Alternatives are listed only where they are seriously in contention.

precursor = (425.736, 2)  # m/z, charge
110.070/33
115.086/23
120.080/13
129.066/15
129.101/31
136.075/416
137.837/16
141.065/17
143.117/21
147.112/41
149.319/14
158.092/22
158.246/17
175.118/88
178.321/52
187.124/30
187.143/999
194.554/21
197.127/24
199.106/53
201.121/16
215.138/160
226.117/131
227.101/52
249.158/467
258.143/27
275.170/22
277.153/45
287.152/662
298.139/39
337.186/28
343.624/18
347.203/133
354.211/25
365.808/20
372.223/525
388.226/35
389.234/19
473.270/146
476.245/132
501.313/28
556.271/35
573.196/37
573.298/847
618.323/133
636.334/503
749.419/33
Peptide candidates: {"TLYTPQK": "secure, 99%"}
Modified residues: none | Formula: C39H63N9O12 | Share of listed intensity explained: 60% | Observed mass: 849.457 Da | Order not fixed by the main ion series: none
Peak identities:
ion	m/z
a2	187.143
y3	372.223
y5	636.334
int. LY-CO	249.158
immonium Y	136.075
b2	215.138
y4	473.270
y5-H2O	618.323
int. PQ	226.117
int. TP	199.106
int. LY	277.153
y1	147.112
y6	749.419
y1-H2O	129.101
y2-NH3	258.143
y3-H2O	354.211
b2-H2O	197.127
y2	275.170

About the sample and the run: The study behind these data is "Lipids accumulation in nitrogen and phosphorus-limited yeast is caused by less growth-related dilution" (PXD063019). Species listed for the study: Yarrowia lipolytica and Rhodotorula toruloides. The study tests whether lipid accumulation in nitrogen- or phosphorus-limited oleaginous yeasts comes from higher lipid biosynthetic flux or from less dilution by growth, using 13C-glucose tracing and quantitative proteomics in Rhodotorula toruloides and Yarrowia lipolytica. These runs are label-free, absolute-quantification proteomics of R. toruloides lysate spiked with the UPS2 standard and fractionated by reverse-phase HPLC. Sample conditions: strain: IFO0880; material: cells; method: label-free data-dependent acquisition, Orbitrap Fusion Lumos. The digest was prepared with trypsin. Peptide fragmentation: HCD.